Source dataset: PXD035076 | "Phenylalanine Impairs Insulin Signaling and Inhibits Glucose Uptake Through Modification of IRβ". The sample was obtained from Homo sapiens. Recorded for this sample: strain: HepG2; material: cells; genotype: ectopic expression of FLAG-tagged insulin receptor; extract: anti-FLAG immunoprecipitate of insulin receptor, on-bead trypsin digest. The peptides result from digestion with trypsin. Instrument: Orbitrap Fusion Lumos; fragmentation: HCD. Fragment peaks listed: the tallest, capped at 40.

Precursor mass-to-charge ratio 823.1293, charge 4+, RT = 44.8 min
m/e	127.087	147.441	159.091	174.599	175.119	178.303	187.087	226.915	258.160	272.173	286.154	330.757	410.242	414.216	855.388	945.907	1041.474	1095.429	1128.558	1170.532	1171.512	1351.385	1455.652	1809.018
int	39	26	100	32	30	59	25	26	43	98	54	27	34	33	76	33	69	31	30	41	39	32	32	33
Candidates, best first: {"VWQVDTKEEVWSFEAGDLEWMEWHPR": "90%"}
Formula: C152H209N37O44S | Error: -2.9 ppm | Share of listed intensity explained: 55% | Taxon: Homo sapiens | Measured neutral mass: 3288.488 Da | Residues the ladder does not order: V1-W2, V4-A15, G16-L18, M21-H24
Peak labels:
imm. W: 159.091
y2: 272.173
y6: 855.388
y7: 1041.474
b2: 286.154
a2: 258.160
y8: 1170.532
b3: 414.216
y11: 1455.652
y1: 175.119